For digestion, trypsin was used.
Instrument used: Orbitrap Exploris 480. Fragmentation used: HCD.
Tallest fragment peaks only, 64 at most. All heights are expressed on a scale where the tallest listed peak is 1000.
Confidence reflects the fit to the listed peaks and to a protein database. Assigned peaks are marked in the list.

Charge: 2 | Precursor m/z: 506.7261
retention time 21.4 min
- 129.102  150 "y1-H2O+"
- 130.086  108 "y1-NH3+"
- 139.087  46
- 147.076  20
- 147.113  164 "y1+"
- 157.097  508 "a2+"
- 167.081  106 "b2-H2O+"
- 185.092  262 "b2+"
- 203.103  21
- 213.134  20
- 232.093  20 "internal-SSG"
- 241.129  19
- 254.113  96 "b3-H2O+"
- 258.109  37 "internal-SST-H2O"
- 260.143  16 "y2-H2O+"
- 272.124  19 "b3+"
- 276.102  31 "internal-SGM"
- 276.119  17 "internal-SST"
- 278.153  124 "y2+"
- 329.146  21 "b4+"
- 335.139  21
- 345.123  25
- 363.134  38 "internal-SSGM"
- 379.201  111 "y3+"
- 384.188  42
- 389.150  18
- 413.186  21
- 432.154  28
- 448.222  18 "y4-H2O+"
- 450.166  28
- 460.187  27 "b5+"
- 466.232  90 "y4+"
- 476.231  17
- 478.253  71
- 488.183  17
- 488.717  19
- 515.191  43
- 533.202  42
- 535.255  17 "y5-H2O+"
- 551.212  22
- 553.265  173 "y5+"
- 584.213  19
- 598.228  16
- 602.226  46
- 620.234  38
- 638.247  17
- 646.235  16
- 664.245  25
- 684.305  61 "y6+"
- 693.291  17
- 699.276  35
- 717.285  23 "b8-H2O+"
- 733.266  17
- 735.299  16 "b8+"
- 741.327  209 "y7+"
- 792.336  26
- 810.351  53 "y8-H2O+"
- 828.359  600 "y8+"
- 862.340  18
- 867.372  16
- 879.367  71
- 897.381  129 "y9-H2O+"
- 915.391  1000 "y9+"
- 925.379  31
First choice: PSSGMSSTMK (99%)
Formula: C39H69N11O16S2 | Monoisotopic mass: 1011.4365 Da | Cleavages seen: 9 of 9 | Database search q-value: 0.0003 | Measured neutral mass: 1011.438 Da | Order not fixed by the main ion series: none